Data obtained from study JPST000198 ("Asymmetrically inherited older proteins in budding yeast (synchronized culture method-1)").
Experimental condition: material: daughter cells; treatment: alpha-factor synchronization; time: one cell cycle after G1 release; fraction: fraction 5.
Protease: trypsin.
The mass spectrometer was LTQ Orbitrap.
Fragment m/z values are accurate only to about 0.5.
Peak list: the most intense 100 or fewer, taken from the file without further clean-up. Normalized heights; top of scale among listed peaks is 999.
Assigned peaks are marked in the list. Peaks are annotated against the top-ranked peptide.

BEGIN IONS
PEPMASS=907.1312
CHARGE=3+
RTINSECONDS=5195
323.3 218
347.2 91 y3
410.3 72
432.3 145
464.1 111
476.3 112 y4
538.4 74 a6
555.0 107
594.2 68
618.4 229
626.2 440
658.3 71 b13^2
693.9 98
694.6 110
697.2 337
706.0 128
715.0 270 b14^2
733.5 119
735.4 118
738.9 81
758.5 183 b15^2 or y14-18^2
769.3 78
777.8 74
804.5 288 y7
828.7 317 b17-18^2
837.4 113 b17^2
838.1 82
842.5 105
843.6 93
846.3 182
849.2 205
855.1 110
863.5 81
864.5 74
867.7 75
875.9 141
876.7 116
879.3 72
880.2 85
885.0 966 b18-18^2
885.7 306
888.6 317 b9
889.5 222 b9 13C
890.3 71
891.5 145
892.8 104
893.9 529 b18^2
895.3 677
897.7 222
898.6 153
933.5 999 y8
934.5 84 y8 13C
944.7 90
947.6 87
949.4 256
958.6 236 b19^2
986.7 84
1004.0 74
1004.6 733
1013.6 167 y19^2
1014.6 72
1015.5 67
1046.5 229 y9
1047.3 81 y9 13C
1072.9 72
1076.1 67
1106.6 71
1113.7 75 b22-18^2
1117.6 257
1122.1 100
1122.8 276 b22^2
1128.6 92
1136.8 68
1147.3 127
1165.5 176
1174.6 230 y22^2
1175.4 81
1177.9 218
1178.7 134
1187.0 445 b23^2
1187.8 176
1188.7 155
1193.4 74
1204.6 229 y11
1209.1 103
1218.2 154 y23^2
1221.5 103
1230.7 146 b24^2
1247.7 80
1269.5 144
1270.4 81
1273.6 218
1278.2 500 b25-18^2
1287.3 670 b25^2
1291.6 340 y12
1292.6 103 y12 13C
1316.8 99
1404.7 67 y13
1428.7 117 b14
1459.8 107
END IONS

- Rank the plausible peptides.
  GVQSPPKPPPSNEISGTIENDVESIK, probability 99%

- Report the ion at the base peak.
  m/z 933.5 is assigned as y8, that is, the last 8 residues (ENDVESIK), charge 1+.